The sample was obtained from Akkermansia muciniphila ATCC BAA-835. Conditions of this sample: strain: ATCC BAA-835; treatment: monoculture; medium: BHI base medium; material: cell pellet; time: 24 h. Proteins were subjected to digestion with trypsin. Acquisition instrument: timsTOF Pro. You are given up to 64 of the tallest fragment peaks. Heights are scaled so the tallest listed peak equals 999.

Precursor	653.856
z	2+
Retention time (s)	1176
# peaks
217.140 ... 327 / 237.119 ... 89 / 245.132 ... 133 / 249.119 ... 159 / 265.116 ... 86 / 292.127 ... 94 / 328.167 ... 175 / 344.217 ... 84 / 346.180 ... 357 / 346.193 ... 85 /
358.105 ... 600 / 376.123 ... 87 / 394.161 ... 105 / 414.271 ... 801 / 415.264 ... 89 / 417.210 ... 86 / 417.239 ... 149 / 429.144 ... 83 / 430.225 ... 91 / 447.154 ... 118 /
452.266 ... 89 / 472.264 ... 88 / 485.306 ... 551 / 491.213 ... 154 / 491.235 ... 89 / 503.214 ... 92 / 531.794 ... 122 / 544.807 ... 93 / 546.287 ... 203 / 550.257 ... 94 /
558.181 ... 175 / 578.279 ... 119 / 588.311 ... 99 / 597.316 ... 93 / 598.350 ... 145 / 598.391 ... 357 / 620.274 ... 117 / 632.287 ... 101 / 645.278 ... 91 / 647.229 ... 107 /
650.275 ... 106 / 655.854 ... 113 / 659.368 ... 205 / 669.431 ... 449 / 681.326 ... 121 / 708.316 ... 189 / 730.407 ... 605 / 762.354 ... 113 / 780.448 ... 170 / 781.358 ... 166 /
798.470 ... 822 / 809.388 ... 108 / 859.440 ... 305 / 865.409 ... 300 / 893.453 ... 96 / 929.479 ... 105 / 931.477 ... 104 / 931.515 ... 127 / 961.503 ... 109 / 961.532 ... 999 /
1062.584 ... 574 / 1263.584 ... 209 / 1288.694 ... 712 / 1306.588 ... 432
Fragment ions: 961.532 y9, 798.470 y8, 414.271 y4, 1062.584 y10, 485.306 y5, 669.431 y7, 598.391 y6, 346.180 b3, 217.140 a2, 328.167 b3-H2O, 245.132 b2, 531.794 y10 2+, 620.274 b5-H2O, 394.161 int(TYE), 588.311 y11-H2O 2+, 893.453 b8, 597.316 y11 2+, 491.235 b4-H2O, 472.264 y9-H2O 2+, 265.116 int(TY)
Best candidate: LMTYEALAPLGK 99%
PTMs: none | Formula: C60H99N13O17S | Monoisotopic mass: 1305.7003 Da | Matched intensity: 46% | Neutral mass: 1305.697 Da | Order not fixed by the main ion series: P9-K12